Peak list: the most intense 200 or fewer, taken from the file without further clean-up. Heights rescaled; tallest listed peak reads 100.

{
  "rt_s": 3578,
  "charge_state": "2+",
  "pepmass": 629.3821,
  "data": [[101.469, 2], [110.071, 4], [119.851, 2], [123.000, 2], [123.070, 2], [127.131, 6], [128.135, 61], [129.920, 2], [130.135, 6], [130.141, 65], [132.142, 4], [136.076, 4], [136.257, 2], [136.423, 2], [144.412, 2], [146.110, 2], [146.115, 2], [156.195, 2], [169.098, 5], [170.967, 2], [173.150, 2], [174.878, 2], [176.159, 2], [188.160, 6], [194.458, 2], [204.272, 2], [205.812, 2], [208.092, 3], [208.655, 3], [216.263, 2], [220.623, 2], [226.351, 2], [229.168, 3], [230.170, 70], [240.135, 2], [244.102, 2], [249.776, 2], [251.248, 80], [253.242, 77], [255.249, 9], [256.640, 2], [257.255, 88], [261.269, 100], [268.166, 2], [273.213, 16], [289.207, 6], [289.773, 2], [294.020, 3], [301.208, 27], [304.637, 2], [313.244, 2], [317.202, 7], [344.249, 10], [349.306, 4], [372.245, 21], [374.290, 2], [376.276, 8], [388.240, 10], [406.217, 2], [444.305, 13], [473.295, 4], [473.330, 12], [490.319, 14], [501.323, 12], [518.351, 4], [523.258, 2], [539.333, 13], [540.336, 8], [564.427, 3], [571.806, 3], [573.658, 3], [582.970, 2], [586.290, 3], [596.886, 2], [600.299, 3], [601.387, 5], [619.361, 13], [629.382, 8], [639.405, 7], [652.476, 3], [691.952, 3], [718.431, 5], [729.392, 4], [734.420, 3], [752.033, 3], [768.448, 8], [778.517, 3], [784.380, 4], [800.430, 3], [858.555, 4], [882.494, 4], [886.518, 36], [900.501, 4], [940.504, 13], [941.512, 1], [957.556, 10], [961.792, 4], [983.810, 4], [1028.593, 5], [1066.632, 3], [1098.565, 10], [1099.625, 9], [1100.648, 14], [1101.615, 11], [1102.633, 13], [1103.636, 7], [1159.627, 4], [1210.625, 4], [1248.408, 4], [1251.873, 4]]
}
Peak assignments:
* 127.13 = reporter
* 128.14 = reporter
* 130.14 = reporter
* 130.14 = reporter
* 230.17 = cleaved tag
* 273.21 = a_1
* 301.21 = b_1
* 344.25 = a_2
* 372.25 = b_2
* 376.28 = y_1
* 473.30 = y_2-17
* 490.32 = y_2
* 619.36 = y_3
* 629.38 = p(2+)
* 639.41 = b_5
* 718.43 = y_4
* 768.45 = b_6
* 882.49 = b_7
* 886.52 = y_6
* 957.56 = y_7
What it could be:
  [TMT6plex]-AAPAVENK[TMT6plex] [99%]
Mods: a TMT 6/10/11-plex tag on the N-terminus and a TMT 6/10/11-plex tag on K8 | Chemical formula: C50[13C]8H98N12[15N]2O16 | Calculated mass: 1256.7494 Da | Precursor mass error: +0.2 ppm | Intensity explained: 36% | Bonds covered: 6 of 7 | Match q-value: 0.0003 | Taxon: Mytilus galloprovincialis | Observed mass: 1256.750 Da

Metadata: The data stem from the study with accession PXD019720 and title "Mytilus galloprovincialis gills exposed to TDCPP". Taxonomy: Mytilus galloprovincialis. Experimental condition: run type: fraction series; material: gills; mixed conditions: control, solvent control (acetone) and TDCPP 10 µg/L at 7 and 28 days; extract: high pH reversed-phase peptide fraction; fraction: fraction 4. Protein digestion was performed with trypsin. Instrument: LTQ Orbitrap Elite.